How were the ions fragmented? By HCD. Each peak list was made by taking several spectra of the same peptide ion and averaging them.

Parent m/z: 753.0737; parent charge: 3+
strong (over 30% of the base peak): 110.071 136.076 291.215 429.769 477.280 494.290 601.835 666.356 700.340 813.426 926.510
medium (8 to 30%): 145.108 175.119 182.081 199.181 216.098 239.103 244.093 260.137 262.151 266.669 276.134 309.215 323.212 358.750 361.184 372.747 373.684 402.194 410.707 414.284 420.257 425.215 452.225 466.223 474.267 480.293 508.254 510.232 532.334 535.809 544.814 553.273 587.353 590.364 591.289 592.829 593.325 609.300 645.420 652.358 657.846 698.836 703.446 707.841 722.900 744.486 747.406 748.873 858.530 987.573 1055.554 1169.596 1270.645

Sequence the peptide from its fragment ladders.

The neutral mass is 2256.199 Da for the 3+ precursor at m/z 753.0737.

y ions, from the C-terminus, starting at water plus a proton (19.018):
y1 175.119: +156.101 = R
y2 262.151: +87.032 = S
y3 425.215: +163.064 = Y
y4 553.273: +128.058 = Q
y5 700.340: +147.067 = F
y6 813.426: +113.086 = L/I
y7 926.510: +113.084 = L/I
y8 1055.554: +129.044 = E
y9 1169.596: +114.042 = N
y10 1270.645: +101.049 = T
Beyond the last y ion, up to the whole peptide (MH+): 986.56 = a stretch that the mass alone does not identify

Starting from a proton (1.007), the b series reads from the N-terminus:
b1 260.137: +259.130 = D with the terminal +144.10
b2 532.334: +272.197 = K(+144.10)
b3 645.420: +113.086 = L/I
b4 744.486: +99.066 = V
b5 858.530: +114.044 = N
b6 987.573: +129.043 = E

The peptide in the match is [+144.1021]-DK[+144.1021]IVNETNELIFQYSR, at 2256.199 Da by calculation. The masses do not tell L from I, so that choice is not read from the ladders.

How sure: 99%
Matched peaks:
  700.340 y5+
  813.426 y6+
  666.356 b9++
  494.290 b6++
  926.510 y7+
  601.835 b8++
  429.769 b5++
  136.076 immonium Y
  544.814 b7++
  535.809 b7-H2O++
  553.273 y4+
  372.747 b4++
  1055.554 y8+
  744.486 b4+
  323.212 b3++
  1169.596 y9+
  722.900 b10++
  657.846 b9-NH3++
  645.420 b3+
  593.325 b8-NH3++
  425.215 y3+
  592.829 b8-H2O++
  987.573 b6+
  145.108 intact tag
  244.093 int NE
  858.530 b5+
  260.137 b1+
  175.119 y1+
  747.406 p-NH3+++
  532.334 b2+
  266.669 b2++
  1270.645 y10+
  276.134 int FQ
  216.098 int TN
  262.151 y2+